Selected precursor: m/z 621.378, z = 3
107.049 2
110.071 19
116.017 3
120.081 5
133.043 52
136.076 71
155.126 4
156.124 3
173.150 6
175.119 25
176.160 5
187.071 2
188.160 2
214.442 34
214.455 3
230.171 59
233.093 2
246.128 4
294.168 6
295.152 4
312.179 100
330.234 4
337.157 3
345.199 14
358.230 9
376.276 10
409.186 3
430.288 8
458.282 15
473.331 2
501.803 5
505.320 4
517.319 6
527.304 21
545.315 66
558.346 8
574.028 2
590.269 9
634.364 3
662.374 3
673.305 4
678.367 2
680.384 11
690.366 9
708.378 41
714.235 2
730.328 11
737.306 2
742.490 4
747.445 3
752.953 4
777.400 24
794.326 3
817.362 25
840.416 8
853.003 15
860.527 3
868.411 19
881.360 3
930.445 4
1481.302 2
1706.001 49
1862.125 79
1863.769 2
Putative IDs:
1. [+229.1629]-QSAEK[+229.1629]LIEEK[+229.1629] (90%)
Modified residues: a TMT 6/10/11-plex tag on the N-terminus, a TMT 6/10/11-plex tag on K5 and a TMT 6/10/11-plex tag on K10 | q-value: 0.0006 | Organism: Homo sapiens | Order not fixed by the main ion series: S2-K5
Matched peaks:
whole tag 230.171
a1 330.234
b1 358.230
y1 376.276
b5^2 501.803
y2 505.320
b6^2 558.346
y3 634.364
y4 747.445
y9^2 752.953
y5 860.527
precursor 1862.125

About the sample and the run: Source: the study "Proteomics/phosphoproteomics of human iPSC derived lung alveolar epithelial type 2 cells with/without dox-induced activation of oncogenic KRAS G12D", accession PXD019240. This sample is of Homo sapiens origin. Recorded for this sample: strain: iPSC line with NKX2-1 GFP and SFTPC tdTomato reporters; material: iPSC-derived alveolar epithelial type 2 cells; genotype: doxycycline-inducible KRAS G12D in AAVS1; extract: whole proteome; tmt mix: doxycycline vs vehicle. enzyme=trypsin. Acquired on Q Exactive HF-X. Multiply charged fragments may be listed at their singly charged m/z, since the data were charge-deconvoluted.